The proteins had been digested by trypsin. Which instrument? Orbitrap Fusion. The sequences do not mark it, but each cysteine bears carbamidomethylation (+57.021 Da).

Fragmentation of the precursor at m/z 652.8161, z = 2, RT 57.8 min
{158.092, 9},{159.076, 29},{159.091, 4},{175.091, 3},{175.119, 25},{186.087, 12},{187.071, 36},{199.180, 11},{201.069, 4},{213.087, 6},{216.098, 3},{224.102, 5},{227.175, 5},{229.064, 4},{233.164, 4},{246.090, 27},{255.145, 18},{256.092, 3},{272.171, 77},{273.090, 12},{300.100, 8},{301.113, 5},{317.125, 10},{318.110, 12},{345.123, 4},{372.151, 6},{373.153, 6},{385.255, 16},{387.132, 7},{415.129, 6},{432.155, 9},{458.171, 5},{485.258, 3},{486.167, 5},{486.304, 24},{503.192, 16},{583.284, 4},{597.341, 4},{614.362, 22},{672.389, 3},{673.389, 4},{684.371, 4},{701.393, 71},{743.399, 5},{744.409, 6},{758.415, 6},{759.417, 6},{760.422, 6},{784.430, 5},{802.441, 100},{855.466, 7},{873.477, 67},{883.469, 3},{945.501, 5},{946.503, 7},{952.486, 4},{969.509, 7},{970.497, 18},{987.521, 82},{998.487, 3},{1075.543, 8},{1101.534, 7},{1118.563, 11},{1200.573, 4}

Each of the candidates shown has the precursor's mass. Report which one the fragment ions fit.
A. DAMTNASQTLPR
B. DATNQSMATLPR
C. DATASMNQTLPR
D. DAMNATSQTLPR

Answer: D
Looking at matched b and y ions, we get 10 for A, 6 for B, 7 for C and 14 for D.

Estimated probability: 0.99
Interpreted peaks:
| m/z | ion |
|---|---|
| 175.119 | y1 |
| 272.171 | y2 |
| 385.255 | y3 |
| 486.304 | y4 |
| 614.362 | y5 |
| 701.393 | y6 |
| 802.441 | y7 |
| 873.477 | y8 |
| 987.521 | y9 |
| 1118.563 | y10 |
| 187.071 | b2 |
| 318.110 | b3 |
| 432.155 | b4 |
| 503.192 | b5 |
| 158.092 | y1-NH3 |
| 255.145 | y2-NH3 |
| 597.341 | y5-NH3 |
| 684.371 | y6-NH3 |
| 784.430 | y7-H2O |
| 855.466 | y8-H2O |
| 969.509 | y9-H2O |
| 970.497 | y9-NH3 |
| 485.258 | y9-H2O 2+ |
| 1101.534 | y10-NH3 |
| 300.100 | b3-H2O |
| 415.129 | b4-NH3 |
| 486.167 | b5-NH3 |
| 159.076 | a2 |
| 186.087 | NA internal |
| 216.098 | SQ internal |
| 246.090 | MN internal |
| 317.125 | AMN internal |